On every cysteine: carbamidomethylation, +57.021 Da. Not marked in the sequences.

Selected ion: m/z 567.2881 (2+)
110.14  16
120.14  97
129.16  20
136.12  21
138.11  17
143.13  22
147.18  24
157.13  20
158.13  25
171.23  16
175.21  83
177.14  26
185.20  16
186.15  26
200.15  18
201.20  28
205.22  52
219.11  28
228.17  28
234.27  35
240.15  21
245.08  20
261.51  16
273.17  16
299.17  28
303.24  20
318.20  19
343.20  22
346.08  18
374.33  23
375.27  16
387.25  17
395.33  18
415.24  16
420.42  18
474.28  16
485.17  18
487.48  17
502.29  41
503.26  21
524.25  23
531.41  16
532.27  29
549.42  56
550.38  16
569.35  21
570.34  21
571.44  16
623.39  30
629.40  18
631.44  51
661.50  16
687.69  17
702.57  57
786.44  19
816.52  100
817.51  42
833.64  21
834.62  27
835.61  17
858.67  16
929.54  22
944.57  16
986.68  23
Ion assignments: y7 at 816.52 | y1 at 175.21 | y6 at 702.57 | b2 at 205.22 | y5 at 631.44 | y7 iso1 at 817.51 | y4 at 502.29 | a2 at 177.14 | y9 at 986.68 | y3 at 374.33 | y8 at 929.54 | y2 at 303.24 | b3 at 318.20 | b4-NH3 at 415.24
Likeliest peptide: FGLNAEQAQR, near certain, 99%
Modified residues: none
Theoretical neutral mass: 1132.5625 Da
Error: -0.8 ppm
Intensity explained: 34%
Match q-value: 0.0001

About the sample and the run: Digestion protease: trypsin. The peptide ions were fragmented by HCD. MS2 resolution: low (0.5 m/z tolerance).